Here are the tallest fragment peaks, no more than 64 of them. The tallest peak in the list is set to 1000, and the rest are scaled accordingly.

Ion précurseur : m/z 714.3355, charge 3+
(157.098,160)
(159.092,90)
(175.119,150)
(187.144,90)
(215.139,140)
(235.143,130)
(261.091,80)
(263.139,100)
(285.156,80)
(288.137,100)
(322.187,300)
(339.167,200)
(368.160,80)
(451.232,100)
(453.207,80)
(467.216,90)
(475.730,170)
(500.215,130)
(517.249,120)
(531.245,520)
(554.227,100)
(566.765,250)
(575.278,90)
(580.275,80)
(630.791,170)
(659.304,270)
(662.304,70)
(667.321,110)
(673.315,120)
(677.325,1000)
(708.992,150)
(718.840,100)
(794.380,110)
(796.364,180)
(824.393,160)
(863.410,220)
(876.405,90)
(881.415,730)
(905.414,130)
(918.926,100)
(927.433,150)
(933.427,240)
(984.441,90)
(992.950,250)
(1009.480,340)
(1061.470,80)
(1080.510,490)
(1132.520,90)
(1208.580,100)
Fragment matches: 175.119 (y1 +R) | 322.187 (y2 +F) | 451.232 (y3 +E) | 580.275 (y4 +E) | 677.325 (y5 +P) | 339.167 (y5(2+)) | 824.393 (y6 +F) | 881.415 (y7 +G) | 1009.480 (y8 +Q) | 1080.510 (y9 +A) | 1208.580 (y10 +Q) | 673.315 (y11(2+) +H) | 794.380 (y13(2+) +LE) | 927.433 (y15(2+) +EH) | 992.950 (y16(2+) +M) | 662.304 (y16(3+)) | 157.098 (b2 +GV) | 288.137 (b3 +M) | 667.321 (b6 +EHL) | 796.364 (b7 +E) | 933.427 (b8 +H) | 467.216 (b8(2+)) | 1061.470 (b9 +Q) | 531.245 (b9(2+)) | 1132.520 (b10 +A) | 566.765 (b10(2+)) | 630.791 (b11(2+) +Q) | 659.304 (b12(2+) +G) | 863.410 (y7-H2O) | 918.926 (y15-NH3(2+)) | 984.441 (y16-NH3(2+)) | 261.091 (int. ME) | 517.249 (int. HLEH)
Top candidate: GVMEHLEHQAQGFPEEFR
Probability: 0.99
Alternative assignments: nothing close
Modified residues: none; Chemical formula: C94H137N27O29S; Calculated mass: 2139.9796 Da; Precursor error: +2.4 ppm; Matched intensity: 80%; From protein: Spectrin beta chain, erythrocytic (Sptb, P15508); Location: 789-806; Taxon: Mus musculus

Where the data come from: Sample source (organism): Mus musculus. Experimental condition: material: brain. Proteolysis: trypsin. Instrument | Q Exactive.